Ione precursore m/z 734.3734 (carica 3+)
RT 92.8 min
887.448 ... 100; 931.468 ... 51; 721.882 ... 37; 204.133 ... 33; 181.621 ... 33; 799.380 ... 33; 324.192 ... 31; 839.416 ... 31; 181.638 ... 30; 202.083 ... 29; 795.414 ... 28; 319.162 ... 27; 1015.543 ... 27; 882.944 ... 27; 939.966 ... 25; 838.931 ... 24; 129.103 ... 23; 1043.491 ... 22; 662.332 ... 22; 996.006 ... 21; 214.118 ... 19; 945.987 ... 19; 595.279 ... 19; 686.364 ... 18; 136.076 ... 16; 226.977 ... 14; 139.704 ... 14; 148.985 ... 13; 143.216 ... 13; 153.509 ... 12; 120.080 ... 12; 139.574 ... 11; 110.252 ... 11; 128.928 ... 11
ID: (-17.03)-QLVNSSFADLQKPQTELDGK [confident]
Molecular formula: C96H153N25O34; Theoretical neutral mass: 2200.1012 Da; Precursor mass error: -1.3 ppm; Backbone bonds with an ion: 10 of 19; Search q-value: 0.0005; Order not fixed by the main ion series: Q1-V3, N4-S5, D9-Q11, P13-Q14, T15-L17, G19-K20
Fragment ions: Imm-F at 120.080; y1-H2O at 129.103; internal-NS at 202.083; y2 at 204.133; internal-VN at 214.118; y3 at 319.162; b3 at 324.192; b6-NH3 at 595.279; y6 at 662.332; y12++ at 686.364; y13++ at 721.882; y14++ at 795.414; y15++ at 838.931; y8 at 887.448; y9 at 1015.543

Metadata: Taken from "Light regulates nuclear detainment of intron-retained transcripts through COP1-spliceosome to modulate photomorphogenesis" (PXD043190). Sampled organism(s): Arabidopsis thaliana. Digestion enzyme: trypsin. The peptide ions were fragmented by HCD; the mass spectrometer was Orbitrap Fusion.